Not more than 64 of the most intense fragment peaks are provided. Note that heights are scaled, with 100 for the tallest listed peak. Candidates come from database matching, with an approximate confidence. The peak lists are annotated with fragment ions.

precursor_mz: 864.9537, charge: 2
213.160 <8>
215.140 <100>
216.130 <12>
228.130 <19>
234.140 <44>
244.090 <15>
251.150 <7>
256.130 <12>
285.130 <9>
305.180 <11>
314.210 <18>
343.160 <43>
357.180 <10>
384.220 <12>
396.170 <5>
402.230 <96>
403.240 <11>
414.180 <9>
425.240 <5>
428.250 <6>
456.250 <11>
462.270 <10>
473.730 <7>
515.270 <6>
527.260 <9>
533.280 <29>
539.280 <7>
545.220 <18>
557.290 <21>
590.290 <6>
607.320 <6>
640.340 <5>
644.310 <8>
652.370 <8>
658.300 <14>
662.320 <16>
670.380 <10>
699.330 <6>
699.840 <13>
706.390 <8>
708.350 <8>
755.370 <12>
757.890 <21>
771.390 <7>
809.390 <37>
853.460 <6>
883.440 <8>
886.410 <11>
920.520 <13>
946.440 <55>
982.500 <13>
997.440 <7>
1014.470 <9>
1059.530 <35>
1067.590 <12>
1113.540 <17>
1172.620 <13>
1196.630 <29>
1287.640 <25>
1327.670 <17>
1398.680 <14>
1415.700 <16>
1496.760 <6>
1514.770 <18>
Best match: no peptide assigned
Precursor neutral mass: 1727.893 Da

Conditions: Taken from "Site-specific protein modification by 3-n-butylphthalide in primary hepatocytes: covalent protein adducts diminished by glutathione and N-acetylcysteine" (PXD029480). Source species: Rattus norvegicus. Proteins were subjected to digestion with trypsin. Instrument for these spectra: Q Exactive HF-X.